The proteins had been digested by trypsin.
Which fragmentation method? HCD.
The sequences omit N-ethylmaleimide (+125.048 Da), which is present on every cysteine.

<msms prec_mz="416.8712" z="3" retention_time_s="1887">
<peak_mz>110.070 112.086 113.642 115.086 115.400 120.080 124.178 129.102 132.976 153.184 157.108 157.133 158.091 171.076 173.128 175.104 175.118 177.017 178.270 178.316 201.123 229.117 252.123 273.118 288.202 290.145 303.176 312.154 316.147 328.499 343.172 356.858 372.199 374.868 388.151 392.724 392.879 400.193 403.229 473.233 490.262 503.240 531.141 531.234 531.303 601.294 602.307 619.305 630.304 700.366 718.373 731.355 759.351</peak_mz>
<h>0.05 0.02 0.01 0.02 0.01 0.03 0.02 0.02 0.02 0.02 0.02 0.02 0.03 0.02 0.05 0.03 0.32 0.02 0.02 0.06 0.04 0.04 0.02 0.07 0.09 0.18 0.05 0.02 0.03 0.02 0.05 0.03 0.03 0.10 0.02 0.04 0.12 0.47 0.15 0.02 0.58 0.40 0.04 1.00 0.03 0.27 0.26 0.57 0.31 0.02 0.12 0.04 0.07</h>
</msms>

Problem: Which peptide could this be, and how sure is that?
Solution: RGEGMVESLDR
How sure: 0.99
Alternative assignments: none in contention

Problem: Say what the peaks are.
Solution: y1 at 175.118, y2 at 290.145, y3 at 403.229, y4 at 490.262, y5 at 619.305, y6 at 718.373, b3 at 343.172, b4 at 400.193, b5 at 531.234, b6 at 630.304, b7 at 759.351, y1-H2O at 157.108, y1-NH3 at 158.091, y2-NH3 at 273.118, y4-NH3 at 473.233, y5-H2O at 601.294, y6-H2O at 700.366, a4 at 372.199, a5 at 503.240, a6 at 602.307, a7 at 731.355, internal-SL-CO at 173.128, internal-SL at 201.123, internal-VE at 229.117, R-NH3 immonium at 112.086

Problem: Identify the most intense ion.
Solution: At m/z 531.234: b5, corresponding to the first 5 residues (RGEGM), charge 1+.